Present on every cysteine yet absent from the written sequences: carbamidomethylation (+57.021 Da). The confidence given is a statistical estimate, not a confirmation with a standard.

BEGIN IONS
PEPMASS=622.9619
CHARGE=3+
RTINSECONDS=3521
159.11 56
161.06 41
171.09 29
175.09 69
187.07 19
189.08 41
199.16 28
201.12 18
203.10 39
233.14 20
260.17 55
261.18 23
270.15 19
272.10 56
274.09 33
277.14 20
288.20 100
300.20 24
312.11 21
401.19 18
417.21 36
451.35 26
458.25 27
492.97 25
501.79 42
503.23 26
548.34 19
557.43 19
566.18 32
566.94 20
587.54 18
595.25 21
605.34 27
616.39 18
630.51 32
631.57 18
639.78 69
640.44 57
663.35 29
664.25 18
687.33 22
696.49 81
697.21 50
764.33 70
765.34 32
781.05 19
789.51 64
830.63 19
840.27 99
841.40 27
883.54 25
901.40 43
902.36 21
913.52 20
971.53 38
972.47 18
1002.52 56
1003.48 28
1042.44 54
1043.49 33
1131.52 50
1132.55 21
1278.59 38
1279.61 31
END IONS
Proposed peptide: TSTWLFETHTMDELR (99%)
Mods: none | Chemical formula: C82H123N21O27S | Theoretical neutral mass: 1865.8618 Da | Share of listed intensity explained: 62% | Cleavages seen: 13 of 14 | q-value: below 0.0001 | From protein: Xin actin-binding repeat-containing protein 2 (XIRP2, A4UGR9) | Taxon: Homo sapiens | Measured neutral mass: 1865.864 Da
Annotation: immonium W (159.11), a2 (161.06), b2-H2O (171.09), y1 (175.09), b2 (189.08), y2-H2O (270.15), b3-H2O (272.10), y2 (288.20), y3 (417.21), y7++ (451.35), b4-H2O (458.25), y8-H2O++ (492.97), y8++ (501.79), y9-H2O++ (557.43), y9++ (566.18), y10++ (639.78), y5 (663.35), y11-H2O++ (687.33), y11++ (696.49), y6 (764.33), y6 isotope (765.34), y12++ (789.51), y13++ (840.27), y14++ (883.54), y7 (901.40), y7 isotope (902.36), y8 (1002.52), y8 isotope (1003.48), y9 (1131.52), y9 isotope (1132.55), y10 (1278.59), y10 isotope (1279.61)

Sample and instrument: Material from Homo sapiens was analysed. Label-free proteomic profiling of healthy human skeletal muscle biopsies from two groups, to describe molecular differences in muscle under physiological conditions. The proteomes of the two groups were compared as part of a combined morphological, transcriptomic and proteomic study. Cryosections lysed in SDS buffer with sonication, reduced (TCEP), alkylated (IAA), S-Trap trypsin digestion; nano-LC C18 120 min gradient, DIA acquisition on Orbitrap with iRT standards; MaxQuant library-based LFQ. The proteins had been digested by trypsin. Instrument: Orbitrap Fusion Lumos; fragmentation: HCD. Expect fragment mass errors of up to 0.5 m/z.